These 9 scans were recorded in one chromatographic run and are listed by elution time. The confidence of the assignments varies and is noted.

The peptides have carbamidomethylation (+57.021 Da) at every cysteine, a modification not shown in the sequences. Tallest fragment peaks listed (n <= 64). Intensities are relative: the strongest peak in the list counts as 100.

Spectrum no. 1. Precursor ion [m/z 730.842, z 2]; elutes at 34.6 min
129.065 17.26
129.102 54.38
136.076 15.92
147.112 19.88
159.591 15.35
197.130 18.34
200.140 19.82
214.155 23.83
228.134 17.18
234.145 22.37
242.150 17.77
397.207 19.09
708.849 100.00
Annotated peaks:
y1-H2O: 129.102
a2: 214.155
y2: 234.145
y1: 147.112
y3: 397.207
b2: 242.150
Y immonium: 136.076
Likeliest peptide: QLAEM(ox)M(ox)TQVYSK (probable)
Explained intensity: 48% | Bonds covered: 4 of 11 | Measured neutral mass: 1459.669 Da

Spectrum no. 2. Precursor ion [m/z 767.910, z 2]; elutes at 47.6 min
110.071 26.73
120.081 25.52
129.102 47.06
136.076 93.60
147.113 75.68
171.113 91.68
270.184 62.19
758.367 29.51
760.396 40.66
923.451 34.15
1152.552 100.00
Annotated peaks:
y10: 1152.552
b2: 171.113
y1: 147.113
b3: 270.184
y1-H2O: 129.102
y8: 923.451
F immonium: 120.081
Likeliest peptide: VAVLTQGEKFDEAK (probable)
Explained intensity: 70% | Bonds covered: 5 of 13 | Measured neutral mass: 1533.805 Da

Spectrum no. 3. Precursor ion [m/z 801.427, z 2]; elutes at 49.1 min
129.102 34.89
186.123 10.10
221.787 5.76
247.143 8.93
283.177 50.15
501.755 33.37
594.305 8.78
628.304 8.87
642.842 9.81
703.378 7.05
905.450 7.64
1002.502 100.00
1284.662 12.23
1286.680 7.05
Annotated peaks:
y9: 1002.502
int(PGK): 283.177
y9^2: 501.755
y12: 1284.662
int(GK): 186.123
y12^2: 642.842
b2: 247.143
y5: 594.305
y8: 905.450
Likeliest peptide: VFAPGKPPVDYQGAR (probable)
Explained intensity: 79% | Bonds covered: 5 of 14 | Measured neutral mass: 1600.839 Da

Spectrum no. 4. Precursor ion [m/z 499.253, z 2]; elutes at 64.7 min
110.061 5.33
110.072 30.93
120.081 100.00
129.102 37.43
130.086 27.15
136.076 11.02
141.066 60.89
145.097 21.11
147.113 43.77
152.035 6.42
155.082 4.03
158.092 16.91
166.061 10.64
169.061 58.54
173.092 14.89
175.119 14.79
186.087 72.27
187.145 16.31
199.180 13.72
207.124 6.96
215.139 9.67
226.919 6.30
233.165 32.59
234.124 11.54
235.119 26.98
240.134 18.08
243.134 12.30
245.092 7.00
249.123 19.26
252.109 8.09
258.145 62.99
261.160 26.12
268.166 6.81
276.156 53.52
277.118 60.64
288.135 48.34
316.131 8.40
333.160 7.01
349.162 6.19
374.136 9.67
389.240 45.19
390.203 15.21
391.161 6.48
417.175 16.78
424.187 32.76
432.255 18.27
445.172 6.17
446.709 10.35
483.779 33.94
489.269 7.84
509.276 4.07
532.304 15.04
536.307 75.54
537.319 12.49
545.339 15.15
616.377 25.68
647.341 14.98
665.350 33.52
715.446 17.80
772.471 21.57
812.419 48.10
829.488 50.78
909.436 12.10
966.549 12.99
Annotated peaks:
F immonium: 120.081
y4: 536.307
b2: 186.087
y2-H2O: 258.145
int(FE): 277.118
b2-NH3: 169.061
y2: 276.156
y6: 812.419
y3: 389.240
y1: 147.113
y1-H2O: 129.102
y5: 665.350
int(FEF): 424.187
int(FL-CO): 233.165
y1-NH3: 130.086
int(FL): 261.160
int(FE-CO): 249.123
a2: 158.092
int(EFL): 390.203
y5-H2O: 647.341
int(LE): 243.134
y7-NH3: 909.436
int(LE-CO): 215.139
b3-NH3: 316.131
b3: 333.160
int(NFE): 391.161
b4-NH3: 445.172
Likeliest peptide: ANFEFLEK (confident)
Explained intensity: 60% | Bonds covered: 6 of 7 | Measured neutral mass: 996.491 Da

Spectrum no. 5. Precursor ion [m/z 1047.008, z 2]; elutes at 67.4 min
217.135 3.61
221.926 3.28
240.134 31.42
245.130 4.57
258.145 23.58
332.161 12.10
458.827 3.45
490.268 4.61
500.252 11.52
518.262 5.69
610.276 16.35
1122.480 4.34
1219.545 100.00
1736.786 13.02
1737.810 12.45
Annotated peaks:
y11: 1219.545
b3-H2O: 240.134
b3: 258.145
y11^2: 610.276
y16: 1736.786
int(PFS): 332.161
int(PFSSV): 518.262
int(PF): 245.130
int(PF-CO): 217.135
Likeliest peptide: ASVVPFSSVPPSEACCASIK (possible)
Measured neutral mass: 2092.001 Da

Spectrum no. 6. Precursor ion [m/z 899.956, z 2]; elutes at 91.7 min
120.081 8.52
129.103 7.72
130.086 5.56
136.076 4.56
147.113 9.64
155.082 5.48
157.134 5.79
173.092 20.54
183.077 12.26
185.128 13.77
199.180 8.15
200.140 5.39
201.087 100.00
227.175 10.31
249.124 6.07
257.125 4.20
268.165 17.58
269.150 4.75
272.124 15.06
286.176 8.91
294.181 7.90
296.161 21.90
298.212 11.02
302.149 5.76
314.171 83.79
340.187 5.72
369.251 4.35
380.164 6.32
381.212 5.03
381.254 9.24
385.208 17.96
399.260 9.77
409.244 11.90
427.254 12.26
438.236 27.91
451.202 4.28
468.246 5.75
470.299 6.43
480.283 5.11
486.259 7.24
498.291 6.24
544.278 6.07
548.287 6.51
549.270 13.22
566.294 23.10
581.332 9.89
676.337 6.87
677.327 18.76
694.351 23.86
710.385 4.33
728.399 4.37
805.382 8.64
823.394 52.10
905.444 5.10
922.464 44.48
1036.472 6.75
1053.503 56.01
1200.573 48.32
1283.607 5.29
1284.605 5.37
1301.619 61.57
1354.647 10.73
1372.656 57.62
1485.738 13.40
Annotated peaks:
b2: 201.087
b3: 314.171
y11: 1301.619
y12: 1372.656
y9: 1053.503
y7: 823.394
y10: 1200.573
y8: 922.464
y4: 438.236
y6: 694.351
y5: 566.294
b3-H2O: 296.161
a2: 173.092
y6-NH3: 677.327
int(AL): 185.128
y13: 1485.738
y5-NH3: 549.270
b2-H2O: 183.077
b4: 427.254
b4-H2O: 409.244
int(ALL): 298.212
y12-H2O: 1354.647
int(LL): 227.175
b6-H2O: 581.332
a4: 399.260
y1: 147.113
a3: 286.176
y7-H2O: 805.382
F immonium: 120.081
int(LL-CO): 199.180
y2: 294.181
y1-H2O: 129.103
y6-H2O: 676.337
y9-NH3: 1036.472
y5-H2O: 548.287
a5: 470.299
int(TFM): 380.164
b5: 498.291
int(TF): 249.124
int(AL-CO): 157.134
y1-NH3: 130.086
y11-H2O M+1: 1284.605
y11-H2O: 1283.607
b5-H2O: 480.283
y8-NH3: 905.444
y3: 381.212
b7-H2O: 728.399
int(ALLA): 369.251
int(ATFM): 451.202
int(QQ): 257.125
Likeliest peptide: EALLATFMVEQQGSFK (confident)
Explained intensity: 89% | Bonds covered: 14 of 15 | Measured neutral mass: 1797.897 Da

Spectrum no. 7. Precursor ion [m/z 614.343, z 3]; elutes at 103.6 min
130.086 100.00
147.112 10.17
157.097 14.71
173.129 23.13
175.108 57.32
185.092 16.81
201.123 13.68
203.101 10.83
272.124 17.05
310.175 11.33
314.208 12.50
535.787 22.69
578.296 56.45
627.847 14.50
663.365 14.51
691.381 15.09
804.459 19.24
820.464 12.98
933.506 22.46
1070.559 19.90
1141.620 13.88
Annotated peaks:
y1-NH3: 130.086
a2: 175.108
y5: 578.296
int(SI-CO): 173.129
y9^2: 535.787
y8: 933.506
y9: 1070.559
y7: 804.459
b3-H2O: 272.124
b2-H2O: 185.092
y6: 691.381
y12^2: 663.365
y11^2: 627.847
y10: 1141.620
int(SI): 201.123
int(SIL): 314.208
y2: 310.175
b2: 203.101
y1: 147.112
Likeliest peptide: TTSILALAHELLGPNYK (confident)
Explained intensity: 94% | Bonds covered: 11 of 16 | Measured neutral mass: 1840.007 Da

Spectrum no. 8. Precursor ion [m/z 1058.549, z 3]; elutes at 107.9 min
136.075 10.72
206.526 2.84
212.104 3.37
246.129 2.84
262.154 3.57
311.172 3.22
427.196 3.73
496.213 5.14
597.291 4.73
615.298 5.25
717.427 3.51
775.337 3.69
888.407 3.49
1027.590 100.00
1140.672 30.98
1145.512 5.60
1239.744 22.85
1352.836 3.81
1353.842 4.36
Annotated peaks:
y10: 1027.590
y11: 1140.672
y12: 1239.744
Y immonium: 136.075
b11: 1145.512
b6: 615.298
b6-H2O: 597.291
y13 M+1: 1353.842
y13: 1352.836
int(PSNQ): 427.196
b7: 775.337
y2: 262.154
y7: 717.427
b8: 888.407
int(PN): 212.104
int(PNV): 311.172
Likeliest peptide: LADESVCIGEAPSNQSYLVIPNVLSAAISR (probable)
Explained intensity: 95% | Bonds covered: 10 of 29 | Measured neutral mass: 3172.625 Da

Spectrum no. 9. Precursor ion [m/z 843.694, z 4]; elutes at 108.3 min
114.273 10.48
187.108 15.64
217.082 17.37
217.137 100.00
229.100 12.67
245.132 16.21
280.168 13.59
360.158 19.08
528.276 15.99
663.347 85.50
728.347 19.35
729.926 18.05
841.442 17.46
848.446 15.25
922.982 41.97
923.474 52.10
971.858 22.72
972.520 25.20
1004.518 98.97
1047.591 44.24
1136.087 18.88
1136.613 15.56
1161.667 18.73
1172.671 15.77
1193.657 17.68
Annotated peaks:
a2: 217.137
y10: 1004.518
y7: 663.347
y17^2: 922.982
y18^2: 972.520
int(PHQEHV): 728.347
b3: 360.158
y21^2: 1136.087
int(DT): 217.082
b2: 245.132
int(PM): 229.100
Likeliest peptide: MLDTPGPYLLDVIVPHQEHVLPMIPSGGAFK (possible)
Measured neutral mass: 3370.747 Da

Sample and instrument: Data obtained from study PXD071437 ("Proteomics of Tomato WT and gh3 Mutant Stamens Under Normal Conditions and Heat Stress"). Organism(s): Solanum lycopersicum. Sample details: strain: Micro-Tom; material: stamens from 10 mm floral buds. Proteins were digested with trypsin. The mass spectrometer used for acquisition was Q Exactive.